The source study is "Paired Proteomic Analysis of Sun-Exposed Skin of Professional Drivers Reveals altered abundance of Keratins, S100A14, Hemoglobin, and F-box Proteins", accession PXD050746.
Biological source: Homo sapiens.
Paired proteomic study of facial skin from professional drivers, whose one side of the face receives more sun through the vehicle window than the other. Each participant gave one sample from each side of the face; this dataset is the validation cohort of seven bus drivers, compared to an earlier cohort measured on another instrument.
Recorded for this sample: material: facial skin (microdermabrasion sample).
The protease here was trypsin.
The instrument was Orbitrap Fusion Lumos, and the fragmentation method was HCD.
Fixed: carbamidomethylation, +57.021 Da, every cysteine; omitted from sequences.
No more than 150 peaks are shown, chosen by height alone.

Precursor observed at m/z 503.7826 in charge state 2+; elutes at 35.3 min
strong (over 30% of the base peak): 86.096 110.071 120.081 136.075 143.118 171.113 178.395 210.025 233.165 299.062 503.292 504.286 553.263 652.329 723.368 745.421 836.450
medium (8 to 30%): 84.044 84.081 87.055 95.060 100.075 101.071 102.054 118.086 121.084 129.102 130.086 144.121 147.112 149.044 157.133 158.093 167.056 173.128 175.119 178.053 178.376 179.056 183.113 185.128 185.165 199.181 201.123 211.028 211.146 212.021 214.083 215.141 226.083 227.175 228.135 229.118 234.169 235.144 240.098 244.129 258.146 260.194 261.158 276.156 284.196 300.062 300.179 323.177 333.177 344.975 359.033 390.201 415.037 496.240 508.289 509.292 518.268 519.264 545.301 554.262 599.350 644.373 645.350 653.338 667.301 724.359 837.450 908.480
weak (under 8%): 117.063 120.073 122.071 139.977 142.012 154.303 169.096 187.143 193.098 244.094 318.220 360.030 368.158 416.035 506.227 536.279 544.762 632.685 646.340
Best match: AVLAVGYGEK
Confidence: 0.99
Not ruled out: nothing close
Intensity explained: 34%; Cleavages seen: 8 of 9; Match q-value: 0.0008; Organism: Homo sapiens; Precursor neutral mass: 1005.551 Da; Specificity: one end was not made by the enzyme; Stretches of unproven order: A1-V2
Peak assignments:
84.044,imm E-H2O
84.081,imm K-NH3
86.096,imm L/I
102.054,imm E
129.102,y_1-H2O
130.086,y_1-NH3
136.075,imm Y
143.118,a_2
144.121,a_2+i
147.112,y_1
171.113,b_2
228.135,int AVG
258.146,y_2-H2O
276.156,y_2
284.196,b_3
333.177,y_3
496.240,y_4
553.263,y_5
554.262,y_5+i
652.329,y_6
653.338,y_6+i
723.368,y_7
836.450,y_8
837.450,y_8+i